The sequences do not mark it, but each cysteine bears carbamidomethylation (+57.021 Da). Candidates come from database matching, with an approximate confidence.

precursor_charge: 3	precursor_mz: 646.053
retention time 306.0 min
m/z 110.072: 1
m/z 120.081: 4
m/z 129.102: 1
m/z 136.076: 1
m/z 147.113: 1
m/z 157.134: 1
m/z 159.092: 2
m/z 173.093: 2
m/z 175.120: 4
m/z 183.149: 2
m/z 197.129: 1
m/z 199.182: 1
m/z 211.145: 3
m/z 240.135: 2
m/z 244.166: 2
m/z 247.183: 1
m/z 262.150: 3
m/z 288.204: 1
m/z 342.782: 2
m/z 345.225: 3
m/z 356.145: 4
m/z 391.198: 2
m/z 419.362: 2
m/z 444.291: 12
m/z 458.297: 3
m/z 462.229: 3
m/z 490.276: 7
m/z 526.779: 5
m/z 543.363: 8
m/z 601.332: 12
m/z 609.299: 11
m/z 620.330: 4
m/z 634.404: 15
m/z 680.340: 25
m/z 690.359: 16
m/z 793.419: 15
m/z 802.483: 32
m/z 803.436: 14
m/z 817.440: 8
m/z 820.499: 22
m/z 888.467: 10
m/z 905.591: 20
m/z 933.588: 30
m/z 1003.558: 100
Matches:
* LRPPVAVSLPLLAFAESR: 99%
PTMs: none; Molecular formula: C90H150N24O23; Matched intensity: 70%; Cleavages seen: 10 of 17; From protein: WD domain, G-beta repeat-containing protein (BN1205_057850, B9QJ70); Residues: 709-726; Protein's organism: Toxoplasma gondii; Measured neutral mass: 1935.137 Da
Fragment annotation:
* 175.120 = y1
* 262.150 = y2
* 391.198 = y3
* 462.229 = y4
* 609.299 = y5
* 680.340 = y6
* 793.419 = y7
* 1003.558 = y9
* 634.404 = b6
* 820.499 = b8
* 933.588 = b9
* 802.483 = b8-H2O
* 458.297 = b9-H2O 2+
* 905.591 = a9
* 183.149 = int(LP-CO)
* 197.129 = int(PV)
* 211.145 = int(LP)
* 120.081 = F immonium

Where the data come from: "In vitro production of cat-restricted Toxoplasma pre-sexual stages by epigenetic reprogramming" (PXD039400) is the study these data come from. The study's record names Homo sapiens and Toxoplasma gondii RH. Enzymatic digestion was performed using trypsin. Source instrument: Q Exactive HF.